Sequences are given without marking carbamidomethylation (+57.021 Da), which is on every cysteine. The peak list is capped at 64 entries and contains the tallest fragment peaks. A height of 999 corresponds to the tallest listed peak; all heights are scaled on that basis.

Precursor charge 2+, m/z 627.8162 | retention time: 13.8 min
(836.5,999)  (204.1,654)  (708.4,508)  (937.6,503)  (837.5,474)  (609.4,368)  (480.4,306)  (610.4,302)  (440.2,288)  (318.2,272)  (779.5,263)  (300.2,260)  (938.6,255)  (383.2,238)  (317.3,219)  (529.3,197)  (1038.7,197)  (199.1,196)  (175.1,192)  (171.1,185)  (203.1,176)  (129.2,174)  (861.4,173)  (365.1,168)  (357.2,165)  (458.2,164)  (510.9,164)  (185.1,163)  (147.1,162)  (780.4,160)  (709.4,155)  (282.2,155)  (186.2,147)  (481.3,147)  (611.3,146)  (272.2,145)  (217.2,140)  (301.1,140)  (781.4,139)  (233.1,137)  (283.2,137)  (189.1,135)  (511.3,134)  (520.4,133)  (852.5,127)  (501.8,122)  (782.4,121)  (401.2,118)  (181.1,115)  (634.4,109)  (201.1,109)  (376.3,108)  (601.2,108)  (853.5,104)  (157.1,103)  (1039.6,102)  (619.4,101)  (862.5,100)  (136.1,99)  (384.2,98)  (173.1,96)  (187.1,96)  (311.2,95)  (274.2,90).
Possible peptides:
#1 ESTTGAVEYIGK, probability 99%
PTMs: none | Molecular formula: C54H87N13O21 | Calculated monoisotopic mass: 1253.6139 Da | Matched intensity: 56% | Bonds covered: 10 of 11 | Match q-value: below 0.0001 | From protein: Uncharacterized protein (Nmar_1495, A9A4T7) | Protein positions: 292-303 | Measured neutral mass: 1253.618 Da | Order not shown by the fragments: E1-S2
Explained peaks: {"y1-H2O": 129.2, "imm Y": 136.1, "y1": 147.1, "a2": 189.1, "b2-H2O": 199.1, "y2": 204.1, "b2": 217.2, "b3-H2O": 300.2, "y3": 317.3, "b3": 318.2, "b4-H2O": 401.2, "b5-H2O": 458.2, "y4": 480.4, "b6-H2O": 529.3, "y5": 609.4, "y6": 708.4, "y6 M+1": 709.4, "y7": 779.5, "y7 M+1": 780.4, "y8": 836.5, "y8 M+1": 837.5, "y9": 937.6, "y9 M+1": 938.6, "y10": 1038.7, "y10 M+1": 1039.6}

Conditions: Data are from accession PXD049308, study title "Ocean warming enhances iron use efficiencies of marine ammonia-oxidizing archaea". Taxonomy: Nitrosopumilus maritimus SCM1. Sample details: strain: SCM1; material: whole cells; medium: trace metal clean medium with 1 mM ammonia. enzyme=trypsin. Instrument of acquisition: Orbitrap Fusion. The fragment scans are low resolution (about ±0.5 m/z).